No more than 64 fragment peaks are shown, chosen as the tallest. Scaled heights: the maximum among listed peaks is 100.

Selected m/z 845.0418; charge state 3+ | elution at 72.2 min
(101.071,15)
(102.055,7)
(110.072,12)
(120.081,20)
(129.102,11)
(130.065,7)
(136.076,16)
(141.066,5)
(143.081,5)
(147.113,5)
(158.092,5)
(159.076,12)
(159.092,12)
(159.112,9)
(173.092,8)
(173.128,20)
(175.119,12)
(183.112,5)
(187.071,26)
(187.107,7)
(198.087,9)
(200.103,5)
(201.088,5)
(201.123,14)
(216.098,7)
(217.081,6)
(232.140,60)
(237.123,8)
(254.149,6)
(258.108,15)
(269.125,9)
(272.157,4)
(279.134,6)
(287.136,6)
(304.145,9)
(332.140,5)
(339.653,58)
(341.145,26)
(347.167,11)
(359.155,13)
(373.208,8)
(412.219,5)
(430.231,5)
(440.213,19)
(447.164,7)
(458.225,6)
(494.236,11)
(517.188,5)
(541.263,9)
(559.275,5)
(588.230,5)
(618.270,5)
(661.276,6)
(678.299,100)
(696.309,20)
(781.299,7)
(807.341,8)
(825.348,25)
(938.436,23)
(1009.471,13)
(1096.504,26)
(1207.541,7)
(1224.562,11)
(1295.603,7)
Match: GEATVTYDDTNAAQSAIEW[Oxidation]FDGR
How sure: 0.90
Next best: none
Mods: oxidation on W19 | Calculated mass: 2532.1041 Da | Precursor mass error: -0.2 ppm | Protein match: RNA-binding protein cabeza (caz, Q27294) | Location: 170-192
Ion assignments:
| m/z | ion |
|---|---|
| 175.119 | y1 |
| 232.140 | y2 |
| 347.167 | y3 |
| 494.236 | y4 |
| 696.309 | y5 |
| 825.348 | y6 |
| 938.436 | y7 |
| 1009.471 | y8 |
| 1096.504 | y9 |
| 1224.562 | y10 |
| 1295.603 | y11 |
| 187.071 | b2 |
| 258.108 | b3 |
| 359.155 | b4 |
| 458.225 | b5 |
| 559.275 | b6 |
| 158.092 | y1-NH3 |
| 678.299 | y5-H2O |
| 339.653 | y5-H2O²⁺ |
| 807.341 | y6-H2O |
| 1207.541 | y10-NH3 |
| 341.145 | b4-H2O |
| 440.213 | b5-H2O |
| 541.263 | b6-H2O |
| 159.076 | a2 |
| 430.231 | a5 |
| 143.081 | int(AA) |
| 173.092 | int(AT) |
| 173.128 | int(TV-CO) |
| 183.112 | int(TV-H2O) |
| 198.087 | int(TN-H2O) |
| 200.103 | int(AQ) |
| 201.088 | int(EA) |
| 201.123 | int(TV) |
| 216.098 | int(TN) |
| 217.081 | int(DT) |
| 269.125 | int(TNA-H2O) |
| 287.136 | int(TNA) |
| 373.208 | int(ATVT) |
| 101.071 | imm Q |
| 102.055 | imm E |
| 120.081 | imm F |
| 136.076 | imm Y |
| 159.092 | imm W |

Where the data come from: Sample species: Drosophila melanogaster. Enzyme: trypsin. Instrument and fragmentation method: Q Exactive, HCD.